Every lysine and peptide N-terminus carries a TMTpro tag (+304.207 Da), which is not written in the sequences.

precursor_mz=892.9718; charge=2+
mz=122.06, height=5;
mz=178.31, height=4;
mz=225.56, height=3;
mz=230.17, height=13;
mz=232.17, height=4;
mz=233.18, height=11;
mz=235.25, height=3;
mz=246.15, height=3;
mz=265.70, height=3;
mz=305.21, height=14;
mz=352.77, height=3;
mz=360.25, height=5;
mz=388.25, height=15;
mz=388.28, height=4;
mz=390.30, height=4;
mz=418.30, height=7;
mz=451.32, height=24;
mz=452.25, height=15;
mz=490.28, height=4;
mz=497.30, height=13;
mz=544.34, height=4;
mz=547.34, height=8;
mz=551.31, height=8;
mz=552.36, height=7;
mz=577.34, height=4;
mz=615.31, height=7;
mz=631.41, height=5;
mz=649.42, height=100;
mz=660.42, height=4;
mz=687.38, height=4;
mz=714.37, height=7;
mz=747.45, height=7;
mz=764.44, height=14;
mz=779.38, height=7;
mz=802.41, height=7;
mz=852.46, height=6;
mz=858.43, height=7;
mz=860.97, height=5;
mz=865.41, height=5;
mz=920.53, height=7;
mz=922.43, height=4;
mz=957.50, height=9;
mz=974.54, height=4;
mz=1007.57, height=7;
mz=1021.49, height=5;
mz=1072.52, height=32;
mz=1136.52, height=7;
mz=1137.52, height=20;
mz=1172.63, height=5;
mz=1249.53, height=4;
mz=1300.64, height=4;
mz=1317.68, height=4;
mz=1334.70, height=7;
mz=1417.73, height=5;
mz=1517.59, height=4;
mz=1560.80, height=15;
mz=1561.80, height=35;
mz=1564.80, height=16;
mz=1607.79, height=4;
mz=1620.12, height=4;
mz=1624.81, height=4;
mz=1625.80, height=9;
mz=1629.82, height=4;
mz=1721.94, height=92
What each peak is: 451.32 y1 +K, 552.36 y2 +T, 649.42 y3 +P, 764.44 y4 +D, 920.53 y6 +GV, 1007.57 y7 +S, 452.25 b1 +M(ox), 615.31 b2 +Y, 865.41 b4 +YS, 922.43 b5 +G, 1021.49 b6 +V, 1136.52 b7 +D, 631.41 y3-H2O, 551.31 b2-CH4SO, 714.37 b3-CH4SO, 858.43 b5-CH4SO, 957.50 b6-CH4SO, 1072.52 b7-CH4SO, 860.97 parent-CH4SO++, 305.21 intact tag
Rank 1: M(ox)YYSGVDPTK
Assignment confidence: 99%
Close rivals: none
Calculated monoisotopic mass: 1783.9312 Da
Mass error: -1.2 ppm
Share of listed intensity explained: 42%
Bond coverage: 9 of 9
Measured neutral mass: 1783.929 Da
Stretches of unproven order: none

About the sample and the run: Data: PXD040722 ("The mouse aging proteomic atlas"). Species sampled: Mus musculus. Sample conditions: strain: C57BL/6J; genotype: wild type; mixed in run: ages 6, 15, 24 and 30 months. Protease used: trypsin. Instrument = Orbitrap Fusion Lumos.